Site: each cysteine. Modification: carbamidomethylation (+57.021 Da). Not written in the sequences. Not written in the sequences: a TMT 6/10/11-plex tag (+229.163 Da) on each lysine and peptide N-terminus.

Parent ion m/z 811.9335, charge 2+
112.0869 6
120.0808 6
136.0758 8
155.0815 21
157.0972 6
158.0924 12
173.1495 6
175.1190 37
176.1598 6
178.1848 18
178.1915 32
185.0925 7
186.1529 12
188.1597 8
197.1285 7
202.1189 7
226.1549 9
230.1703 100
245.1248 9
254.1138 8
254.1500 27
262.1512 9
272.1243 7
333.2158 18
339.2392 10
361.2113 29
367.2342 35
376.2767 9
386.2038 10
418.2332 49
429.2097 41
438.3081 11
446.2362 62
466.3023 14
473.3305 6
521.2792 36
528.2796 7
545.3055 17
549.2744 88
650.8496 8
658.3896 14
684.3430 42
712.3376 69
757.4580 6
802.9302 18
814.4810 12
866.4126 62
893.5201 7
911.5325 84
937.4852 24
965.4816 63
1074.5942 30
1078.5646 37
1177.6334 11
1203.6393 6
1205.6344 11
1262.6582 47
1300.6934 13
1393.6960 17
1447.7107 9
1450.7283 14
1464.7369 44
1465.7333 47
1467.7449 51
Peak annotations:
mz,ion
112.0869,imm. R-NH3
136.0758,imm. Y
155.0815,int(PG)
157.0972,int(GV)
158.0924,y1-NH3
175.1190,y1
185.0925,int(PS)
197.1285,int(VP)
230.1703,whole tag
245.1248,y2-NH3
254.1138,int(PSS-H2O)
254.1500,int(PGV)
262.1512,y2
272.1243,int(PSS)
333.2158,a1
361.2113,b1
367.2342,int(PGVL)
418.2332,b2
429.2097,y4-NH3
446.2362,y4
466.3023,int(PGVLV)
521.2792,a3
528.2796,y5-NH3
545.3055,y5
549.2744,b3
658.3896,y6
684.3430,a4
712.3376,b4
757.4580,y7
802.9302,precursor-H2O++
814.4810,y8
866.4126,b6
893.5201,y9-H2O
911.5325,y9
937.4852,a7
965.4816,b7
1074.5942,y10
1078.5646,b8
1177.6334,b9
1205.6344,y11
1262.6582,y12
Ranking:
1. MGMYPGVLVPSSR, 0.99
Modifications: only the fixed ones; Calculated mass: 1621.8523 Da; Precursor error: +0.1 ppm; Intensity explained: 77%; Backbone bonds with an ion: 11 of 12; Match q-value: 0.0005; Protein: Arylsulfatase A (ARSA, P15289); Protein positions: 85-97; Taxon: Homo sapiens

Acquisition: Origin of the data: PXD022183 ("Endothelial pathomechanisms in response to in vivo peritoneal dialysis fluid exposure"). Taxonomy: Homo sapiens. enzyme=trypsin. The spectra come from Q Exactive, and fragmentation was by HCD.